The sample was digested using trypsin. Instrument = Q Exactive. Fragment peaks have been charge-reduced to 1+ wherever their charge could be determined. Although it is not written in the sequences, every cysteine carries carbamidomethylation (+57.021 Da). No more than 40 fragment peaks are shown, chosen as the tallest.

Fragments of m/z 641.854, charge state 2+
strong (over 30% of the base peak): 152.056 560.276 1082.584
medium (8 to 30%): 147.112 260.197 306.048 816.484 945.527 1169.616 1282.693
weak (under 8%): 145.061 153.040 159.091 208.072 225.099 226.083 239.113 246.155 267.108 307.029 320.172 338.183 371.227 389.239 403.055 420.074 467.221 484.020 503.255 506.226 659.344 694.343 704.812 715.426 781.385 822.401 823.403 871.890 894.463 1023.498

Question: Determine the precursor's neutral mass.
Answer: 1281.693 Da, i.e. (m/z − 1.00728) × 2.

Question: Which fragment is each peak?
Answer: 147.112: y1, 260.197: y2, 320.172: b3-H2O, 338.183: b3, 371.227: y3-H2O, 389.239: y3, 467.221: b4, 503.255: b9-H2O++, 715.426: y6, 781.385: b7, 816.484: y7, 894.463: b8, 945.527: y8, 1023.498: b9, 1082.584: y9, 1169.616: y10, 1282.693: precursor

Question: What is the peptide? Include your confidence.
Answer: LSHETVNIELK
Match probability: 99%
Could also be: nothing close